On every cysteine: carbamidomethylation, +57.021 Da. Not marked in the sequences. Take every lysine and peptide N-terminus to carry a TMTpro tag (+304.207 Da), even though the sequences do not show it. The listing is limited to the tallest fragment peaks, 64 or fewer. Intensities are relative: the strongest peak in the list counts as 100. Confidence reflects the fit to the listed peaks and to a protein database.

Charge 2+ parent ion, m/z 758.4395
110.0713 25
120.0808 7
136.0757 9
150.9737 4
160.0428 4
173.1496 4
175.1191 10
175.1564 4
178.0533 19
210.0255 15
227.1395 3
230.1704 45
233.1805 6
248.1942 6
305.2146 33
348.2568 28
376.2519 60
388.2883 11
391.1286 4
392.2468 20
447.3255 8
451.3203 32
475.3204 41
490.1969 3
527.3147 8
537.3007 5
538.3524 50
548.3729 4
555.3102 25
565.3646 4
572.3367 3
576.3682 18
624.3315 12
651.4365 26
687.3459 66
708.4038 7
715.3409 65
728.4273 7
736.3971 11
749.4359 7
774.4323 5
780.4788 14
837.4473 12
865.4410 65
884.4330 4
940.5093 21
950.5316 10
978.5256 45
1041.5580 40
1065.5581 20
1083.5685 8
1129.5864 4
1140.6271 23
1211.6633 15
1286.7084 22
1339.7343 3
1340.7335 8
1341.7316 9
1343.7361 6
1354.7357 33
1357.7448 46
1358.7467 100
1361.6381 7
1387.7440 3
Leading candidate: AVTCEISK (confidence 0.99)
Mods: only the fixed ones | Molecular formula: C53[13C]14H116N12[15N]4O20S | Matched intensity: 47% | Backbone bonds with an ion: 7 of 7 | Source protein: Tapasin-related protein (Tapbpl, Q8VD31) | Organism: Mus musculus
Assigned peaks:
b5	865.4410
b1	376.2519
y2	538.3524
b6	978.5256
b2	475.3204
y6	1041.5580
intact tag	305.2146
y1	451.3203
a1	348.2568
y3	651.4365
y7	1140.6271
y5	940.5093
b7	1065.5581
b3	576.3682
y4	780.4788
a5	837.4473
b4	736.3971
a6	950.5316
a2	447.3255
precursor-H2O 2+	749.4359
a4	708.4038
internal TCE	391.1286
a3	548.3729
internal VTCE	490.1969

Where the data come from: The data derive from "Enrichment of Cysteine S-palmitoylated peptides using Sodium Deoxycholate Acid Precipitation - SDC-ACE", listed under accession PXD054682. The study's record names Acyrthosiphon pisum and Mus musculus. Sample conditions: material: tissue membrane protein fraction (pooled TMT mix of six tissues); tmt channels: kidney, heart, brain, liver, brown adipose tissue, white adipose tissue (2 replicates each), tissue mixture; extract: SDC-ACE enriched de-palmitoylated peptides; method: TMTpro labelling, high pH RP fractionation, Orbitrap Exploris 480, HCD; fraction: high pH fraction 05. The proteins were cleaved with trypsin. The peptide ions were fragmented by HCD.